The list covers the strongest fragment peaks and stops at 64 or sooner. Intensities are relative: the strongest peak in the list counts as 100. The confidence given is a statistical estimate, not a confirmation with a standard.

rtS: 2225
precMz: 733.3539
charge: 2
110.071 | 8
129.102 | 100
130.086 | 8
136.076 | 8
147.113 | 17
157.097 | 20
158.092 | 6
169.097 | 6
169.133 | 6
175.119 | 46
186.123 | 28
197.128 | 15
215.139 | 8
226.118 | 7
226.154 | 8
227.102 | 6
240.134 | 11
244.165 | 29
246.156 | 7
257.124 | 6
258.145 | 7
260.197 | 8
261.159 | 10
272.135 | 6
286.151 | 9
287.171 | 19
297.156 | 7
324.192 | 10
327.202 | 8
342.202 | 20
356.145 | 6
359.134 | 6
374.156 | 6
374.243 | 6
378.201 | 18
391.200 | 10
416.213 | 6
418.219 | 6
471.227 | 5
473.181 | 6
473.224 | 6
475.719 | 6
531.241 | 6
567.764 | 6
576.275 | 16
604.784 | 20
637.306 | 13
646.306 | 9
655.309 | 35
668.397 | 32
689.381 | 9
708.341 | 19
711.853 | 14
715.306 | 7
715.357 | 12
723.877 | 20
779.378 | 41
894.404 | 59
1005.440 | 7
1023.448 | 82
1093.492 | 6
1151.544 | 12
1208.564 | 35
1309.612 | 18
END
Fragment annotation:
y1	175.119
y2	246.156
y5	637.306
y6	708.341
y7	779.378
y8	894.404
y9	1023.448
y10	1151.544
y10^2	576.275
y11	1208.564
y11^2	604.784
y12	1309.612
y12^2	655.309
b1	157.097
b2	258.145
y1-17	158.092
y9-18	1005.440
y10-17^2	567.764
b2-18	240.134
b3-18	297.156
a1	129.102
a3	287.171
internal-GK	186.123
internal-AAN	257.124
internal-TGKE	416.213
Imm-Y	136.076
Top candidate: (+43.01)-ITGKEDAANNYAR [firm]
Mods: carbamylation on the N-terminus | Calculated monoisotopic mass: 1464.6957 Da | Precursor mass error: -1.7 ppm | Explained intensity: 62% | Bonds covered: 10 of 12 | Residues whose order the peaks leave open: N9-Y11

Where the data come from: Source species: Homo sapiens. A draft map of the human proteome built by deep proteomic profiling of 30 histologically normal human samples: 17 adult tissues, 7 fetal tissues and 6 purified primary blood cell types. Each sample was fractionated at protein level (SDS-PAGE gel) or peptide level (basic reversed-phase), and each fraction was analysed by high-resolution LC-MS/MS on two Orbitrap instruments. Sample conditions: clinical group: histologically normal; time: adult; material: frontal cortex; extract: basic reversed-phase peptide fractionation; method: basic reversed-phase fractionation, LTQ Orbitrap Elite; fraction: 08. Fragmentation mode: HCD.